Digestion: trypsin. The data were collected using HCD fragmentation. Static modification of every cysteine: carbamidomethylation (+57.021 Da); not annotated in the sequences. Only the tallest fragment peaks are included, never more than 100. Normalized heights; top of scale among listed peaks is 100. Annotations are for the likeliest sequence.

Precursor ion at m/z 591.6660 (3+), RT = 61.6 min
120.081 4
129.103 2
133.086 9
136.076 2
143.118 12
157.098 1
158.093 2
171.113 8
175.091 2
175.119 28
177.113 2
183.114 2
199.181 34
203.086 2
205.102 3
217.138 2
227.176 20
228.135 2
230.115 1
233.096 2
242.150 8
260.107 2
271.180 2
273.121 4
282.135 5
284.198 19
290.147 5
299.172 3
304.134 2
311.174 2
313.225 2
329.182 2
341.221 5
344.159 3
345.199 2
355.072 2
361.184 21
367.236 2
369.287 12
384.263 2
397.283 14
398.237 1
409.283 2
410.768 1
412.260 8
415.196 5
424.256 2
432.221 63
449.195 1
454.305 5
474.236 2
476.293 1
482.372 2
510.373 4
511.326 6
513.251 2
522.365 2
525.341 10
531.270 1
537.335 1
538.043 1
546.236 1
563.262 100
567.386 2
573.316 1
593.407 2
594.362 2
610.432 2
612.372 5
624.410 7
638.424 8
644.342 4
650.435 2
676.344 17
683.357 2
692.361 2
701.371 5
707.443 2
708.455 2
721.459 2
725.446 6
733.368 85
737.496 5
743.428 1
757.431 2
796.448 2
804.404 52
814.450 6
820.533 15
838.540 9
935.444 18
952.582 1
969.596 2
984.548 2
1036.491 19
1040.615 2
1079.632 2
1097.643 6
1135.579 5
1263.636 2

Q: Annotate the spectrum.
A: 143.118 int(IG-CO), 158.093 y1-NH3, 171.113 int(IG), 175.091 int(MA-CO), 175.119 y1, 199.181 a2, 203.086 int(MA), 205.102 int(TM-CO), 227.176 b2, 228.135 int(GAV), 233.096 int(TM), 242.150 int(IGA), 260.107 int(MAG), 273.121 y2-NH3, 282.135 y5++, 284.198 b3, 290.147 y2, 304.134 int(TMA), 329.182 int(GAVT), 341.221 int(GIIG), 344.159 y3-NH3, 361.184 y3, 369.287 a4, 397.283 b4, 415.196 y4-NH3, 432.221 y4, 482.372 a5, 510.373 b5, 546.236 y5-NH3, 563.262 y5, 567.386 b6, 610.432 a7, 638.424 b7, 676.344 y6, 733.368 y7, 737.496 b8, 804.404 y8, 820.533 b9-H2O, 838.540 b9, 935.444 y9, 969.596 b10, 1036.491 y10, 1040.615 b11, 1079.632 b12-H2O, 1097.643 b12, 1263.636 y13

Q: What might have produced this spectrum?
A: {"LIGIIGAVTMAGIMAADR": "confident"}